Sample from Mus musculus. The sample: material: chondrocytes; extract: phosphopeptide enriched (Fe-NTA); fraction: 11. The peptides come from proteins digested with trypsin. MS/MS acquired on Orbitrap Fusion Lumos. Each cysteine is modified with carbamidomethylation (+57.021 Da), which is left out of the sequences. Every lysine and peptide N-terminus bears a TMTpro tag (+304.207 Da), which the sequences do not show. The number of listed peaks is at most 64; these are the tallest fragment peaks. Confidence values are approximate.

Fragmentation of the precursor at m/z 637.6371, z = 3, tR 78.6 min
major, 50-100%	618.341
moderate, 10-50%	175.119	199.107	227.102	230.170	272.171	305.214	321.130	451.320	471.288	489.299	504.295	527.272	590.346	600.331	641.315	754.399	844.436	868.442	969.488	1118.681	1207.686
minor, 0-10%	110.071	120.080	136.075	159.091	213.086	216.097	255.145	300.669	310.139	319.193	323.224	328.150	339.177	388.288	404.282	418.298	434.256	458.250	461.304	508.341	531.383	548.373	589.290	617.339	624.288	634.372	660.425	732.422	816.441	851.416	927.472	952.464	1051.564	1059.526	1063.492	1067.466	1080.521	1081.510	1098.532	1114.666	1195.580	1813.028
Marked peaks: 159.091 = immonium W, 175.119 = y1, 199.107 = internal EP-CO, 216.097 = internal TN, 227.102 = internal EP, 255.145 = y2-NH3, 272.171 = y2, 305.214 = whole tag, 310.139 = internal PET-H2O, 328.150 = internal PET, 458.250 = y3, 461.304 = a2, 471.288 = b2-H2O, 489.299 = b2, 527.272 = y4-H3PO4, 590.346 = a3, 600.331 = b3-H2O, 618.341 = b3, 641.315 = y5-H3PO4, 754.399 = y6-H3PO4, 816.441 = a5, 844.436 = b5, 868.442 = y7-H3PO4, 927.472 = b6-H2O, 969.488 = y8-H3PO4, 1059.526 = b7, 1067.466 = y8, 1098.532 = y9-H3PO4, 1195.580 = y10-H3PO4
ID: PSEPETNLNS(+79.97)WPR
How sure: confident, 99%
Elemental formula: C74[13C]7H125N20[15N]2O29P
Monoisotopic mass: 1909.8896 Da
Precursor mass error: -0.1 ppm
Share of listed intensity explained: 65%
Backbone bonds with an ion: 7 of 12
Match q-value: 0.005
Protein match: Phosphatase and actin regulator 4 (Phactr4, Q501J7)
Location: 548-560
Organism: Mus musculus
Precursor neutral mass: 1909.889 Da
Order not shown by the fragments: P1-S2, P4-E5, T6-N7, L8-S10